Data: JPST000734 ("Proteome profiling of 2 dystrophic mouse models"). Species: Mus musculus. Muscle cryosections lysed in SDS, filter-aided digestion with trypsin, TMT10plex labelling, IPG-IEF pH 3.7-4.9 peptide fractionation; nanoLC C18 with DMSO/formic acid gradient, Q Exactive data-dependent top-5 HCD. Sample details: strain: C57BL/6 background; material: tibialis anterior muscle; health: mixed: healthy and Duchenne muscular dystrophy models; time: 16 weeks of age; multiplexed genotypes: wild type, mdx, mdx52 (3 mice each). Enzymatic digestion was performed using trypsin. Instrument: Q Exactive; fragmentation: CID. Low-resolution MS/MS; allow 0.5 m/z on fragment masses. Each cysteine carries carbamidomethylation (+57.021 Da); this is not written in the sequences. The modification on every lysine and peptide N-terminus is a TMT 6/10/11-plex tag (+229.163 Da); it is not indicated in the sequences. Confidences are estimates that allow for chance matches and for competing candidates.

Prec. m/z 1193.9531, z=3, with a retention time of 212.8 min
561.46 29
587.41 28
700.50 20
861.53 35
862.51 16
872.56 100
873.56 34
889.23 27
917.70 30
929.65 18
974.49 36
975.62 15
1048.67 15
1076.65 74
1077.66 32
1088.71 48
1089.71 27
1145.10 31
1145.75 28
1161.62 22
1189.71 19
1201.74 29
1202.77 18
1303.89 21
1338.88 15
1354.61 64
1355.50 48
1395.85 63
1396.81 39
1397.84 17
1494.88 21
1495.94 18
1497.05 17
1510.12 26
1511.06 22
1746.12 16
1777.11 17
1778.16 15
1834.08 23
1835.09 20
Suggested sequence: DIEIGDGFLPVCSLGPGQVGHLNLGQDVSSLR as its M+1 isotope (55%) / DIEIGDGFLPVCSLGPGQ(+0.98)VGHLNLGQDVSSLR (15%) / DIEIGDGFLPVCSLGPGQVGHLN(+0.98)LGQDVSSLR (15%)
From protein: Ryanodine receptor 1 (Ryr1, E9PZQ0) | Observed mass: 3578.837 Da (M+1 peak)
Fragment ions (first sequence): y5 = 561.46, b3 = 587.41, b4 = 700.50, y8 = 861.53, y8 M+1 = 862.51, b6 = 872.56, b6 M+1 = 873.56, y17²⁺ = 889.23, y18²⁺ = 917.70, b7 = 929.65, y9 or y19²⁺ = 974.49, a8 = 1048.67, b8 = 1076.65, b8 M+1 = 1077.66, y10 = 1088.71, y10 M+1 = 1089.71, b9 or b21²⁺ = 1189.71, y11 = 1201.74, y11 M+1 = 1202.77, y12 = 1338.88, y26²⁺ = 1354.61, y13 = 1395.85, y13 M+1 = 1396.81, y14 = 1494.88, y14 M+1 = 1495.94, b27²⁺ = 1510.12, b14 = 1746.12, y17 = 1777.11, y17 M+1 = 1778.16, y18 = 1834.08, y18 M+1 = 1835.09